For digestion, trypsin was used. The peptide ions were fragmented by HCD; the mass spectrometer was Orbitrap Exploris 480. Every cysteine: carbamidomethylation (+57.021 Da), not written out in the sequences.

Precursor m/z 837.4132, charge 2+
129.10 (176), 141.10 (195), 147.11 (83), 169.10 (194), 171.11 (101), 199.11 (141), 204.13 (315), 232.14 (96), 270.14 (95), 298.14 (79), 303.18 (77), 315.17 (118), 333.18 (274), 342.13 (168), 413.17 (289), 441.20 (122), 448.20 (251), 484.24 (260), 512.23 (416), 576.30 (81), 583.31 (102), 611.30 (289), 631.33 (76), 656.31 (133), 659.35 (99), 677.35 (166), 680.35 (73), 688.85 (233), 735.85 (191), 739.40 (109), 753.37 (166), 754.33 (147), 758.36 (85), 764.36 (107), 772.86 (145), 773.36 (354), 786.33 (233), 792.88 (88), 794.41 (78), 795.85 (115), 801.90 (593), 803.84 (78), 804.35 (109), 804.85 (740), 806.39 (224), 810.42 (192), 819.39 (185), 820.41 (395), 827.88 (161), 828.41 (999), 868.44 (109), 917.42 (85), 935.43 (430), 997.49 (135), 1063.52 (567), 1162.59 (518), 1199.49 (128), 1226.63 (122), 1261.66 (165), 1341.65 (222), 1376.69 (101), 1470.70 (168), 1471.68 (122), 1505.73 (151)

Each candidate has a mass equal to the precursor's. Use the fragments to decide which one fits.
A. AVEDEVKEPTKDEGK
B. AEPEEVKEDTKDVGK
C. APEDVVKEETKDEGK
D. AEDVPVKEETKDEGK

C fits best.

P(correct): 0.99
Ion assignments: 147.11 -> y1 | 204.13 -> y2 | 333.18 -> y3 | 448.20 -> y4 | 576.30 -> y5 | 677.35 -> y6 | 806.39 -> y7 | 935.43 -> y8 | 1063.52 -> y9 | 1162.59 -> y10 | 1261.66 -> y11 | 631.33 -> y11 2+ | 1376.69 -> y12 | 688.85 -> y12 2+ | 1505.73 -> y13 | 753.37 -> y13 2+ | 801.90 -> y14 2+ | 169.10 -> b2 | 298.14 -> b3 | 413.17 -> b4 | 512.23 -> b5 | 611.30 -> b6 | 739.40 -> b7 | 868.44 -> b8 | 997.49 -> b9 | 1226.63 -> b11 | 1341.65 -> b12 | 1470.70 -> b13 | 735.85 -> b13 2+ | 764.36 -> b14 2+ | 129.10 -> y1-H2O | 315.17 -> y3-H2O | 917.42 -> y8-H2O | 792.88 -> y14-H2O 2+ | 141.10 -> a2 | 270.14 -> a3 | 484.24 -> a5 | 583.31 -> a6 | 828.41 -> precursor-H2O 2+ | 342.13 -> internal-PED | 441.20 -> internal-PEDV